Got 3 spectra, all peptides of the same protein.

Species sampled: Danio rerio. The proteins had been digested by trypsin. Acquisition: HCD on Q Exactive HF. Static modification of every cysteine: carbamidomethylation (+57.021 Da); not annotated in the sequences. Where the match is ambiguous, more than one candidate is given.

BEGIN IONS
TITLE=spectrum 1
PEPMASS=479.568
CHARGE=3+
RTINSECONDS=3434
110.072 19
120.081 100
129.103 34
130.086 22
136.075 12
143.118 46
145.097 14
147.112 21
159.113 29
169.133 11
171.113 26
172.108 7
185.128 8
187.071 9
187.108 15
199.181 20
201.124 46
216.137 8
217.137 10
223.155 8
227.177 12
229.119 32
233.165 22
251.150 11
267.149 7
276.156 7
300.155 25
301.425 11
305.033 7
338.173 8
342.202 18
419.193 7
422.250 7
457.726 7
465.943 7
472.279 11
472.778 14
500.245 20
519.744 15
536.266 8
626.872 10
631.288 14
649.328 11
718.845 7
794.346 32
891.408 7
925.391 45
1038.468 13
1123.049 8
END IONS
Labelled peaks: 143.118 -> a2 | 925.391 -> y7 | 794.346 -> y6 | 171.113 -> b2 | 300.155 -> internal ADL | 500.245 -> y4 | 110.072 -> H immonium | 342.202 -> internal DLL | 519.744 -> y8^2+ | 631.288 -> y5 | 1038.468 -> y8 | 136.075 -> Y immonium | 276.156 -> y2 | 718.845 -> precursor^2+
Top candidate: VADLLMYMHSKE 99%

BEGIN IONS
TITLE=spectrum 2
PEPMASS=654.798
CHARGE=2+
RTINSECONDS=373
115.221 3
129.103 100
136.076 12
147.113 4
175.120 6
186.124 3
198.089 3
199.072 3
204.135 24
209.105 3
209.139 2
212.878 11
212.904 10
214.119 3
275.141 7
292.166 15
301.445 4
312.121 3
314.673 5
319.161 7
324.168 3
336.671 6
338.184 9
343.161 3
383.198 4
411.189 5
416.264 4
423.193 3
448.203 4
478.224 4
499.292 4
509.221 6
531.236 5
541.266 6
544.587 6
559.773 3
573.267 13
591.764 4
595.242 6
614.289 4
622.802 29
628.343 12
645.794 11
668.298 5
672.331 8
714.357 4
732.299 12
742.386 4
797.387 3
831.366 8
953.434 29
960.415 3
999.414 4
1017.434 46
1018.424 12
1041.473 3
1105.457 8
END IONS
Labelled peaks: 129.103 -> y1-18 | 1017.434 -> y9 | 953.434 -> y9-64 | 622.802 -> precursor-64^2+ | 204.135 -> y2 | 292.166 -> b2 | 573.267 -> y10^2+ | 732.299 -> y6 | 136.076 -> Y immonium | 645.794 -> precursor-18^2+ | 1105.457 -> b9 | 831.366 -> y7 | 275.141 -> b2-17 | 319.161 -> y3 | 541.266 -> y10-64^2+ | 509.221 -> y9^2+ | 595.242 -> y5 | 668.298 -> y6-64 | 478.224 -> b4 | 714.357 -> b6 | 448.203 -> y4 | 147.113 -> y1 | 999.414 -> y9-18 | 186.124 -> y2-18 | 960.415 -> y8
Top candidate: YKGEVHM[Oxidation]EDGK 99%

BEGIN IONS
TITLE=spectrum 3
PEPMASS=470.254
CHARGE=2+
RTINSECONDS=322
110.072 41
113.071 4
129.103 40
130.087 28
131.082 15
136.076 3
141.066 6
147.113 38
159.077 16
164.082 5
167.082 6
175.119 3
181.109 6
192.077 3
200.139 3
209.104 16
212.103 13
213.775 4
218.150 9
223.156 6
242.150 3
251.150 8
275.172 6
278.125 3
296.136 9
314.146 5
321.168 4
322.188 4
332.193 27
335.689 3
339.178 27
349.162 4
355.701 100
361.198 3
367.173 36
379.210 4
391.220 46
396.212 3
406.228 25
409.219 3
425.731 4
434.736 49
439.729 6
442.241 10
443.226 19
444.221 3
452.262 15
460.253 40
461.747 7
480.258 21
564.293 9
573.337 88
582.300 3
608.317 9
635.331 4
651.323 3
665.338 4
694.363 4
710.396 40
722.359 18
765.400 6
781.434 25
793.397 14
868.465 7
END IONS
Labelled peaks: 355.701 -> y7^2+ | 573.337 -> y6 | 434.736 -> y9^2+ | 391.220 -> y8^2+ | 110.072 -> H immonium | 460.253 -> y5 | 710.396 -> y7 | 129.103 -> y1-18 | 147.113 -> y1 | 367.173 -> b4 | 130.087 -> y1-17 | 339.178 -> a4 | 332.193 -> y4 | 781.434 -> y8 | 480.258 -> b5 | 443.226 -> y5-17 | 722.359 -> b8 | 209.104 -> internal AH | 159.077 -> b2 | 131.082 -> a2 | 452.262 -> a5 | 793.397 -> b9 | 212.103 -> b3-18 | 218.150 -> y2 | 608.317 -> b6 | 296.136 -> internal SAH | 251.150 -> internal HI | 868.465 -> y9 | 181.109 -> internal AH-28 | 223.156 -> internal HI-28 | 141.066 -> b2-18 | 275.172 -> y3 | 765.400 -> a9 | 314.146 -> internal QGGA | 379.210 -> internal HIQ | 322.188 -> internal AHI | 425.731 -> y9-18^2+ | 349.162 -> b4-18 | 665.338 -> b7 | 694.363 -> a8 | 278.125 -> internal SAH-18 | 409.219 -> internal SAHI | 242.150 -> internal IQ | 200.139 -> y2-18
Top candidate: ASAHIQGGAK 99%

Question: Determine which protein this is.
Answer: Glyceraldehyde-3-phosphate dehydrogenase 2 (gapdh-2, Q5MJ86).

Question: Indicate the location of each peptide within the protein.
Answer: YKGEVHMEDGK (55-65), ASAHIQGGAK (107-116), VADLLMYMHSKE (324-335).

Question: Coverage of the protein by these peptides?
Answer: Coverage: 33 of 335 residues, 10%.